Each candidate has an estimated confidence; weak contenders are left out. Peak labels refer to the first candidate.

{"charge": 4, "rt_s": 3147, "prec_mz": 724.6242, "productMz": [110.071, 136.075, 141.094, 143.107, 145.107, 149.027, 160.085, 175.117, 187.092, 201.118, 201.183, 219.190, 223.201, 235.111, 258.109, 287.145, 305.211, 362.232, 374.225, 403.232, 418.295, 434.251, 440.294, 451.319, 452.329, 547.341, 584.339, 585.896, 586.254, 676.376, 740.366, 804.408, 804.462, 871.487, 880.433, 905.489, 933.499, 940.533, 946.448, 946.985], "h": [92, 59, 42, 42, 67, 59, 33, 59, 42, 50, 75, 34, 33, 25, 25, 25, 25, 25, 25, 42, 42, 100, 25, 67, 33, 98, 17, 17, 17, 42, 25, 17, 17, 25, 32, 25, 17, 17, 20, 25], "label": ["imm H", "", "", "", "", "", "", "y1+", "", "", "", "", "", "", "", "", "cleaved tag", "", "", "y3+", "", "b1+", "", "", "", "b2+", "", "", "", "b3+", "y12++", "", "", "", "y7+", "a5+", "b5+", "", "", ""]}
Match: [+304.2054]-EIEQEAAVELSQLRDPQHDLDR
Confidence in the match: 0.90
Theoretical neutral mass: 2894.4677 Da
Mass error: +0.0 ppm
Bond coverage: 8 of 21
Organism: Homo sapiens

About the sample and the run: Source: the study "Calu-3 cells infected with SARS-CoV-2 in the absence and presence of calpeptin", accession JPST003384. The analysed material came from Homo sapiens. Experimental condition: strain: Calu-3; material: cells. The protease used was trypsin. Instrument for these spectra: TripleTOF 5600.